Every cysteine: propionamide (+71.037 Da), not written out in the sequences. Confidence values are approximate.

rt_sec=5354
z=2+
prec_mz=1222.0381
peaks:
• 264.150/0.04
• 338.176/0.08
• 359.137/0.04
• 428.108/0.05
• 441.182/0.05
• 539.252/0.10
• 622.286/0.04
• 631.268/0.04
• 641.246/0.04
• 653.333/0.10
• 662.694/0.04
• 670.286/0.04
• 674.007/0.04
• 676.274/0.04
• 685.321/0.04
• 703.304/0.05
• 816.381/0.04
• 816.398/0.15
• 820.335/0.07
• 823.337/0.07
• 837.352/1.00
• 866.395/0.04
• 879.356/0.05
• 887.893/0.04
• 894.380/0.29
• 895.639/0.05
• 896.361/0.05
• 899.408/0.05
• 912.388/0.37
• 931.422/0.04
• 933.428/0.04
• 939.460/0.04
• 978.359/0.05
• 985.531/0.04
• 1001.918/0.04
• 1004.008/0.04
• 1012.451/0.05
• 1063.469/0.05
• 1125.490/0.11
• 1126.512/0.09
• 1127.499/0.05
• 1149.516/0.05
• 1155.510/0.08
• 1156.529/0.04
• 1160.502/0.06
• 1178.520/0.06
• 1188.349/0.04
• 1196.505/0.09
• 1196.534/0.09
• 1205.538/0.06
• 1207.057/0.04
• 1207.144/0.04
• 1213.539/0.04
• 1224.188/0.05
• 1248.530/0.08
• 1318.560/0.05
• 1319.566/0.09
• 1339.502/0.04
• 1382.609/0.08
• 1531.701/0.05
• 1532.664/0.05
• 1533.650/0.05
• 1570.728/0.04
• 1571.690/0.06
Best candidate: VYINYYDMNAANVGW[+15.9949]NNSTFA
Chance of being right: 40%
Precursor neutral mass: 2442.062 Da
Identified fragments: y3 at 338.176 | int NYY at 441.182 | y5 at 539.252 | b5 at 653.333 | b6 at 816.398 | y7-H2O at 837.352 | y8-H2O at 894.380 | y8 at 912.388 | b7 at 931.422 | y10 at 1125.490 | y11-H2O at 1178.520 | y11 at 1196.534 | precursor-NH3++ at 1213.539 | b11 at 1318.560 | b13 at 1531.701 | b14-H2O at 1570.728 | b14-NH3 at 1571.690

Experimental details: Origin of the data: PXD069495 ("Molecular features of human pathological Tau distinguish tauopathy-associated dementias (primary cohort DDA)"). Species: Homo sapiens. Conditions of this sample: material: cerebral cortex; clinical group: chronic traumatic encephalopathy; extract: sarkosyl-insoluble fraction. The protein sample was treated with trypsin for digestion. What were the spectra measured on? timsTOF Pro.